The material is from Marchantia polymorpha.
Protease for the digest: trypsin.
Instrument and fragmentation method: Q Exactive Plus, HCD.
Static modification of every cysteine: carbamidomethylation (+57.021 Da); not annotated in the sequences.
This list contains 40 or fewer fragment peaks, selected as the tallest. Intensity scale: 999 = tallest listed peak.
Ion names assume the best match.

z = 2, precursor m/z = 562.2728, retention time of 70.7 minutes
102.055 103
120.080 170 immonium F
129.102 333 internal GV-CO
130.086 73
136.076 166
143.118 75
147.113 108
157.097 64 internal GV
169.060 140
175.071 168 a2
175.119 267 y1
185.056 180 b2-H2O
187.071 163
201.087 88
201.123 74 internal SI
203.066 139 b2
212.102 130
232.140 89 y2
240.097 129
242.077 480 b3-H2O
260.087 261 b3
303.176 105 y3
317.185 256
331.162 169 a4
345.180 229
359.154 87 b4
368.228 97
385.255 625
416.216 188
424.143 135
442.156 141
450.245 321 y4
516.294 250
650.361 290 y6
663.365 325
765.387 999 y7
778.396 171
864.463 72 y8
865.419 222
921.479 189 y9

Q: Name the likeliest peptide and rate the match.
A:
* DSGVDSIFAGR (confident, 99%)

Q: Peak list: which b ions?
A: b2, b3 and b4.

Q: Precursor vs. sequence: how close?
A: Expected m/z 562.2726; deviation +0.4 ppm.